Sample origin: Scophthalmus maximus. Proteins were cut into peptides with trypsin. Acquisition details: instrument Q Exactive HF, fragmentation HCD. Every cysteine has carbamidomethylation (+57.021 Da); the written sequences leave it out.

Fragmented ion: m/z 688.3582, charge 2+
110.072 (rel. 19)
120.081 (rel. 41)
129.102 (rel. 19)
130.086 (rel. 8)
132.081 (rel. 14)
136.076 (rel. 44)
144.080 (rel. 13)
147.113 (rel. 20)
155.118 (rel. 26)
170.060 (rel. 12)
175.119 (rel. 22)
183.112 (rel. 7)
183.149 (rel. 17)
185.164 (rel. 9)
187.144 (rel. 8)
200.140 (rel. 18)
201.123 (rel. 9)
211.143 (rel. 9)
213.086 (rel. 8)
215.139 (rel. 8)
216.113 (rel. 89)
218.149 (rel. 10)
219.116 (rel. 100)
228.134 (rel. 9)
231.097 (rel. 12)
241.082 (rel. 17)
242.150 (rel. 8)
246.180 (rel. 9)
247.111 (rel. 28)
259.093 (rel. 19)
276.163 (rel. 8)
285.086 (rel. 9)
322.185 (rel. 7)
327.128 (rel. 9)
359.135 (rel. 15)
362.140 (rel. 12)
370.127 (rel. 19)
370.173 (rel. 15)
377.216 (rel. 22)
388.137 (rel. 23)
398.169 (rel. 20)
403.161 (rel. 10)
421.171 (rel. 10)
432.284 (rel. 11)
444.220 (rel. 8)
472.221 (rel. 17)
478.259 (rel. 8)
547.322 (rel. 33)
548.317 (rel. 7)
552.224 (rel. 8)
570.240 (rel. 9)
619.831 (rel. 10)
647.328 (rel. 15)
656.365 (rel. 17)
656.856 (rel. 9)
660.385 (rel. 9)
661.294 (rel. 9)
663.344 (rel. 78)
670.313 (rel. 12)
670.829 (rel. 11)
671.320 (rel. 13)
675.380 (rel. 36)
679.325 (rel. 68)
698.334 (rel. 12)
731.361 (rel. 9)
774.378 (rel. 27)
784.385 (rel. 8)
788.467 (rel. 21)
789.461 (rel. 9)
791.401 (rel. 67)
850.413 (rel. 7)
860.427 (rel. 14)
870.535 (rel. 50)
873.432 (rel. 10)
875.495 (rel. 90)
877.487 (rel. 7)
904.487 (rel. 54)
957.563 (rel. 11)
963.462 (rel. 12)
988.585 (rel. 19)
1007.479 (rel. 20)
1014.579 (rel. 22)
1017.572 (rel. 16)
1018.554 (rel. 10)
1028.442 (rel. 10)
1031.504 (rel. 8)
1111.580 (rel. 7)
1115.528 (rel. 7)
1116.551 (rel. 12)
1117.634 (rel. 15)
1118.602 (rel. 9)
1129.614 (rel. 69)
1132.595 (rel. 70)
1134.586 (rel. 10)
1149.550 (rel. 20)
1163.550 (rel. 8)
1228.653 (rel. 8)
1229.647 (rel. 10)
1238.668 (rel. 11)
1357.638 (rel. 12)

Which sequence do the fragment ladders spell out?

Precursor (2+) at m/z 688.3582: neutral mass 1374.702 Da.

For the y series, read from the C-terminus and start from water plus a proton (19.018):
y1 175.119: +156.101 = R
y2 276.163: +101.044 = T
y3 377.216: +101.053 = T
y5 547.322: +170.106 = a gap that fits A + V, or G + L/I (order open)
y6 675.380: +128.058 = Q
y7 788.467: +113.087 = L/I
y8 875.495: +87.028 = S
y9 988.585: +113.090 = L/I
y10 1117.634: +129.049 = E
Final y -> MH+: 258.08 = perhaps E + E

b series | from N-terminus | start H+ (1.007):
b2 259.093: +258.086 = perhaps E + E
b3 388.137: +129.044 = E

What the steps support is [gap 258.086]ELSLQ[gap 170.106]TTR; they leave the rest open. I and L are not distinguished.

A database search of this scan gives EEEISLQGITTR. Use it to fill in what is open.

EE accounts for the 258.086 gap (calc. 258.085).
GI accounts for the 170.106 gap (calc. 170.106).
Whole peptide: calculated 1374.699 Da, measured 1374.702.

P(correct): 99%
Peak annotations: y(1) (175.119), a(2) (231.097), b(2)-H2O (241.082), b(2) (259.093), y(2) (276.163), b(3)-H2O (370.127), y(3) (377.216), b(3) (388.137), y(5) (547.322), b(5)-H2O (570.240), y(6) (675.380), y(7) (788.467), y(8) (875.495), y(9) (988.585), y(10) (1117.634), y(11)-H2O (1228.653), y(11)-NH3 (1229.647)